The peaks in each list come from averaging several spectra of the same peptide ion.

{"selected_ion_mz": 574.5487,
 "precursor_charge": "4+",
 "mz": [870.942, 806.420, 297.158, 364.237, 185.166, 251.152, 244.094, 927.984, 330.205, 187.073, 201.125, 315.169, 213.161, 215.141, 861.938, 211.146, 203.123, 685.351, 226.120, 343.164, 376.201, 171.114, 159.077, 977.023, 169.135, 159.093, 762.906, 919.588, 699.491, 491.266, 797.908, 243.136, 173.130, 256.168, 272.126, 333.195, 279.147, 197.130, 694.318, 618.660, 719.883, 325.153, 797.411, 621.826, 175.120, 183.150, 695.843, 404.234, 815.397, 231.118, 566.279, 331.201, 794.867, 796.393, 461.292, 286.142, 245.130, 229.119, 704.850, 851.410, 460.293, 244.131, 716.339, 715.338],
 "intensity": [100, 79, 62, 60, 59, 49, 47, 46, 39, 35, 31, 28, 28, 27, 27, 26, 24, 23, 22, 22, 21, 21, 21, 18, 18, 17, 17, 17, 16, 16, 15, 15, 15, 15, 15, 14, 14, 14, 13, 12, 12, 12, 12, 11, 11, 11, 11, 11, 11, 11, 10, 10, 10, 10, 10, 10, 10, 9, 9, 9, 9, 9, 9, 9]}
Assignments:
333.195  y(2)
404.234  y(3)
491.266  y(4)
685.351  y(6)
229.119  y(6)^3+
762.906  y(14)^2+
806.420  y(15)^2+
870.942  y(16)^2+
618.660  y(17)^3+
977.023  y(18)^2+
187.073  b(2)
244.094  b(3)
343.164  b(4)
797.908  y(15)-NH3^2+
861.938  y(16)-H2O^2+
325.153  b(4)-H2O
797.411  b(16)-NH3^2+
159.077  a(2)
315.169  a(4)
256.168  int(GVV)
272.126  int(DGV)
159.093  immonium W
Proposed sequence: ADGVVLESGGRLDVLEGHSAWK
ID confidence: 99%
Formula: C100H159N29O33; Theoretical neutral mass: 2294.1655 Da; Stretches of unproven order: A1-D2, G9-E16, G17-H18, W21-K22

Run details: The origin of the sample is Escherichia coli. Ions fragmented via HCD.